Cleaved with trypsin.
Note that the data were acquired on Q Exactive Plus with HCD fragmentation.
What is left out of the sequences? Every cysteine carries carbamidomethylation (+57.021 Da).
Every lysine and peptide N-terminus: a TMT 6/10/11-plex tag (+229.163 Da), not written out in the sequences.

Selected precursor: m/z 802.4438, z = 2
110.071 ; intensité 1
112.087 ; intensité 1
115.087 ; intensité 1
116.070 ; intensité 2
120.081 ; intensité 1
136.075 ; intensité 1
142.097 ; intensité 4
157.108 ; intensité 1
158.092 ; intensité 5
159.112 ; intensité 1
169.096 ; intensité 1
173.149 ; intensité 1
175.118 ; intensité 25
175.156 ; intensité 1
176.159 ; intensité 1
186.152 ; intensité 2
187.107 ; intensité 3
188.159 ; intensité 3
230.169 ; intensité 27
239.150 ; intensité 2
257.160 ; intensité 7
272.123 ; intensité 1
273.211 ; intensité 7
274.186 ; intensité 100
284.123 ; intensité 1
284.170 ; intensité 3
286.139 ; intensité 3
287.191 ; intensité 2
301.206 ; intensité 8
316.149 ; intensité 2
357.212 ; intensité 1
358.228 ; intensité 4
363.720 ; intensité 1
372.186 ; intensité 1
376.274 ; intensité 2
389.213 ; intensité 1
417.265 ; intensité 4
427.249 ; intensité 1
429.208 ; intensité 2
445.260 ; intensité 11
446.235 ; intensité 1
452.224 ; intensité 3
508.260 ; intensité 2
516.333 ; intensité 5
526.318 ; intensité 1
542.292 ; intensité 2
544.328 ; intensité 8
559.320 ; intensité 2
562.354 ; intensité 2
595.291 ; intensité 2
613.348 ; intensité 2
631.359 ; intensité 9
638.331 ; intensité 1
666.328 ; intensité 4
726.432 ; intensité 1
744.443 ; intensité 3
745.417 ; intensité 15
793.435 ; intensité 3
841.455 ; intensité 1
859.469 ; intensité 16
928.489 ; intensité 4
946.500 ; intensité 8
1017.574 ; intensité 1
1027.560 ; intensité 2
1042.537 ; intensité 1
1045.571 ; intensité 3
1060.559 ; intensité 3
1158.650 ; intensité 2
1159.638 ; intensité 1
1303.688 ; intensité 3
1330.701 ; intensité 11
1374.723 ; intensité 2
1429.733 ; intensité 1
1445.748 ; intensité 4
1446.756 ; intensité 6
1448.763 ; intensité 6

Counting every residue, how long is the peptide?
Its length is 14 residues.

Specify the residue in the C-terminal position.
Arginine, written R.

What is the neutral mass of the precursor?
1602.873 Da, where the mass equals 2 times (m/z − 1.00728).

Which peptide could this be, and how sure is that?
AGSVSLDSVLGDVR
How sure: firm, 99%

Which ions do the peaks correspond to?
274.186: y2
230.169: tag ion
175.118: y1
859.469: b7
745.417: y7
1330.701: b12
445.260: b3
631.359: b5
301.206: b1
946.500: b8
544.328: b4
257.160: y2-NH3
273.211: a1
158.092: y1-NH3
516.333: a4
358.228: b2
417.265: a3
928.489: b8-H2O
1303.688: y13
1045.571: b9
793.435: prec-H2O^2
744.443: b6
187.107: int SV
1060.559: y10
286.139: int LGD
429.208: y4-NH3
613.348: b5-H2O
1158.650: b10
1027.560: b9-H2O
316.149: int SLD
542.292: y5-NH3
559.320: y5
1159.638: y11
357.212: int SVLG
446.235: y4
272.123: int GDV
372.186: y3-NH3
112.087: immonium R-NH3
526.318: b4-H2O
169.096: int SV-H2O
1017.574: a9
726.432: b6-H2O
159.112: int SV-CO
427.249: b3-H2O
389.213: y3
157.108: y1-H2O
841.455: b7-H2O

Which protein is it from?
Formin-like protein 1 (Fmnl1, Q9JL26), residues 902 to 915.

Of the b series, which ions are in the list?
b1, b2, b3, b4, b5, b6, b7, b8, b9, b10 and b12.